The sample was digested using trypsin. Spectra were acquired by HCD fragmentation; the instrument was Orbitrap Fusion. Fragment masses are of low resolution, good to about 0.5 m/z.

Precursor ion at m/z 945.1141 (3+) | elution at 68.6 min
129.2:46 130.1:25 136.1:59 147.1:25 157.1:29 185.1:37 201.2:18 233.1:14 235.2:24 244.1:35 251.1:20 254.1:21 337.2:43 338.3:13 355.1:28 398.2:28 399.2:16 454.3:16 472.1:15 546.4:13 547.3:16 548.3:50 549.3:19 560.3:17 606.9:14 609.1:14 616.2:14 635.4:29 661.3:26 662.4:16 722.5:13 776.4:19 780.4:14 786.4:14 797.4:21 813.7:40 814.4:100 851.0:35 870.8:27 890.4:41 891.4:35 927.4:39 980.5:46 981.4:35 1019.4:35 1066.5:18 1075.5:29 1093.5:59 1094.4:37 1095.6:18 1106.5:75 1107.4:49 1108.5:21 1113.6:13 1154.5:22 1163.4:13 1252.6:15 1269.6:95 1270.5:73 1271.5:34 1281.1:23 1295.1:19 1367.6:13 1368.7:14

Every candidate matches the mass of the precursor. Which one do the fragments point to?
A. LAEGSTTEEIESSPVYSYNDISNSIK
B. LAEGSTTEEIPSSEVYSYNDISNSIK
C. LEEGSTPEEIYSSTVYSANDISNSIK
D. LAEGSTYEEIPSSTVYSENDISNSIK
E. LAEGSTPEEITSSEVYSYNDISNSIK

Answer: D
Matched b and y ions per candidate: 7 for A, 7 for B, 6 for C, 18 for D and 7 for E.

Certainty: 0.99
Annotation: 147.1: y1 | 548.3: y5 | 661.3: y6 | 776.4: y7 | 890.4: y8 | 1019.4: y9 | 1106.5: y10 | 1269.6: y11 | 635.4: y11^2 | 1368.7: y12 | 870.8: y16^2 | 927.4: y17^2 | 185.1: b2 | 980.5: b9 | 1093.5: b10 | 547.3: b10^2 | 1075.5: b10-H2O | 157.1: a2 | 136.1: Imm-Y | 549.3: y5 isotope | 981.4: b9 isotope | 1094.4: b10 isotope | 1107.4: y10 isotope | 1270.5: y11 isotope